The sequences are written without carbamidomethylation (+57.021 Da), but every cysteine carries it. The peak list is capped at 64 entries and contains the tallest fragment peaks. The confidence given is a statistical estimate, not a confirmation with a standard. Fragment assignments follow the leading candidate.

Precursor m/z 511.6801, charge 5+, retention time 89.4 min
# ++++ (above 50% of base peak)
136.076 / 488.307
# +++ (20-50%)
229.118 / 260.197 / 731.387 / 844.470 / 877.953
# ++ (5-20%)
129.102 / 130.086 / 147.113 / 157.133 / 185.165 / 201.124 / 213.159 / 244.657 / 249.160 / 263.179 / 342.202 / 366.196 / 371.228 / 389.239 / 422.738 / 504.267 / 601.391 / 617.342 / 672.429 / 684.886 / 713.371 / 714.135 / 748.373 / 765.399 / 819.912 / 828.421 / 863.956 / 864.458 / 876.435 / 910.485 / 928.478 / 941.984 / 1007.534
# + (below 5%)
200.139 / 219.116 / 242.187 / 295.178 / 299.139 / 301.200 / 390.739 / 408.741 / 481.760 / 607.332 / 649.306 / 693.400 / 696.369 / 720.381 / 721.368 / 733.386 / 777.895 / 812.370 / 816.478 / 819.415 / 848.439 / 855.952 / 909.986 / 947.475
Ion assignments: 129.10 is y1-H2O, 130.09 is y1-NH3, 136.08 is imm Y, 147.11 is y1, 185.17 is internal IV-CO, 201.12 is internal TV, 213.16 is internal IV, 219.12 is a2, 229.12 is internal VE, 242.19 is y2-H2O, 244.66 is y4++, 260.20 is y2, 301.20 is y5++, 342.20 is internal IVE, 366.20 is b6++, 371.23 is y3-H2O, 389.24 is y3, 422.74 is b7++, 488.31 is y4, 601.39 is y5, 617.34 is b5, 672.43 is y6, 713.37 is b6-H2O, 731.39 is b6, 777.90 is b12++, 816.48 is a7, 819.42 is b13-H2O++, 819.91 is b13-NH3++, 828.42 is b13++, 844.47 is b7, 877.95 is b14++, 941.98 is b15++, 1007.53 is b8
Top hit: M(ox)VRTINLYYNNRTVQAIVELK
Estimated confidence: 99%
Elemental formula: C113H188N32O33S | Monoisotopic mass: 2553.3737 Da | Mass error: -3.8 ppm | Precursor neutral mass: 2553.364 Da

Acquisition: Protease for the digest: trypsin. Acquisition: HCD on Orbitrap Exploris 480.